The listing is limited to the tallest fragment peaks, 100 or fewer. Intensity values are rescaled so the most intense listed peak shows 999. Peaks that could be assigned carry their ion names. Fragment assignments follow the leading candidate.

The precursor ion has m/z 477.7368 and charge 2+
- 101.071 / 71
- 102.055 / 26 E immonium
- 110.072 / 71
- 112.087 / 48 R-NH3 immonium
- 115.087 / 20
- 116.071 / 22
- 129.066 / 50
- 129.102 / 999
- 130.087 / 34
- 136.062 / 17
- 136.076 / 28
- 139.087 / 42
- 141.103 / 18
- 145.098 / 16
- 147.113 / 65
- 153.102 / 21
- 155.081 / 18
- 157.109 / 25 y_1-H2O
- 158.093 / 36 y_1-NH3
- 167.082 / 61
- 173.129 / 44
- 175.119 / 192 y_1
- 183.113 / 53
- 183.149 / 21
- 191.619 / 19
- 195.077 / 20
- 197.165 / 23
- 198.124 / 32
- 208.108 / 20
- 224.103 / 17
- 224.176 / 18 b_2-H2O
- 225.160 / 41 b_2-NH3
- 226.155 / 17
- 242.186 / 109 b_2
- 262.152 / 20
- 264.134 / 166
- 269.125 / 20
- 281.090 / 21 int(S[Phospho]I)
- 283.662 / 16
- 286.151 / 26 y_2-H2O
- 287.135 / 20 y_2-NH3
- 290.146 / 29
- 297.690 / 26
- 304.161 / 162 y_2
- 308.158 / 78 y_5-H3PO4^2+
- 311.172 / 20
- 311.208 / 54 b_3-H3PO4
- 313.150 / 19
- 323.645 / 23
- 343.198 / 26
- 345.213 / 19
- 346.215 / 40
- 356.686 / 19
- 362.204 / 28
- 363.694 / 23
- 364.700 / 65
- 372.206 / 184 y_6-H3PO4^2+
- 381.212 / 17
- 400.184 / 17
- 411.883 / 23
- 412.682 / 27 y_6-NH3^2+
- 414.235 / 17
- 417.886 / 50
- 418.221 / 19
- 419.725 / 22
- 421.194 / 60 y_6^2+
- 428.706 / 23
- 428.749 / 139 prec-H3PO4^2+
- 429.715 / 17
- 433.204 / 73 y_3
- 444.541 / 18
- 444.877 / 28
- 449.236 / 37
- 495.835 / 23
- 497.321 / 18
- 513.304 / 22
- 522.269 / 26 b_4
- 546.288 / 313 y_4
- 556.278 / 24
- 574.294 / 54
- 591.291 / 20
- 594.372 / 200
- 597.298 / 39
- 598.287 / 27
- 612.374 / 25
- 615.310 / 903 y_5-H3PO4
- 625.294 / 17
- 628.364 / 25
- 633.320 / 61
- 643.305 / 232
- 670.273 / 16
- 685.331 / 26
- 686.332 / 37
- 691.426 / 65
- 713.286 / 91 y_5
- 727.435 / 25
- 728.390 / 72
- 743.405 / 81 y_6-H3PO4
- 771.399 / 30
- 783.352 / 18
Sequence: LKS[Phospho]IEER (0.70) or LKS[Phospho]LEER (0.30)
I/L variants: identical fragment masses.
Precursor neutral mass: 953.459 Da

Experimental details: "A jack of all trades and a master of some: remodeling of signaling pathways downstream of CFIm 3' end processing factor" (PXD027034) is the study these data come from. Biological source: Homo sapiens. Conditions of this sample: material: cultured cells (cell line). Instrument of acquisition: Q Exactive HF.